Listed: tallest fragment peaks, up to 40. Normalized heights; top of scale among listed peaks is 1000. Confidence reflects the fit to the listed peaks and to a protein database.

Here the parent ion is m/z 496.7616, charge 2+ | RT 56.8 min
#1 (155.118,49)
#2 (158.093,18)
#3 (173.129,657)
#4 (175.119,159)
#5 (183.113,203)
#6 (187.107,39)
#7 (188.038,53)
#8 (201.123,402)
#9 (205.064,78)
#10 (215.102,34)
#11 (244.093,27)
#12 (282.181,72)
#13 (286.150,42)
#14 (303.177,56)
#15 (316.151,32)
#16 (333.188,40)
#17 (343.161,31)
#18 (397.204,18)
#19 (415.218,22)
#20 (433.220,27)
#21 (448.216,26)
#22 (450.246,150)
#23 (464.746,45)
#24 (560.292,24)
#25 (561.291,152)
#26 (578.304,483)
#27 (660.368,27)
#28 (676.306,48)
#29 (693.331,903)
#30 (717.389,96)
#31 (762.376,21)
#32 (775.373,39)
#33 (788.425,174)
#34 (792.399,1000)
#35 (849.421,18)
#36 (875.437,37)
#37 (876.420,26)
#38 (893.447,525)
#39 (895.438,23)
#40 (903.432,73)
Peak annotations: {"y(1)-NH3": 158.093, "a(2)": 173.129, "y(1)": 175.119, "b(2)-H2O": 183.113, "internal-VD-CO": 187.107, "b(2)": 201.123, "internal-VD": 215.102, "internal-DQ": 244.093, "b(3)-H2O": 282.181, "y(2)-NH3": 286.150, "y(2)": 303.177, "internal-TVD": 316.151, "internal-VDQ": 343.161, "b(4)-H2O": 397.204, "b(4)": 415.218, "y(3)-NH3": 433.220, "y(3)": 450.246, "y(4)-H2O": 560.292, "y(4)": 578.304, "y(5)-NH3": 676.306, "y(5)": 693.331, "y(6)-NH3": 775.373, "y(6)": 792.399, "y(7)-H2O": 875.437, "y(7)-NH3": 876.420, "y(7)": 893.447}
Shortlist:
1. VTVDQFQR 0.99
Modified residues: none; Formula: C43H69N13O14; Share of listed intensity explained: 85%; Cleavages seen: 7 of 7; Protein match: Iron-sulfur cluster carrier protein (mrp, O66946); Protein's organism: Aquifex aeolicus

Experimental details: The biological source of the sample is Aquifex aeolicus. Protein digestion was performed with trypsin. Instrument: Q Exactive (fragmentation by HCD).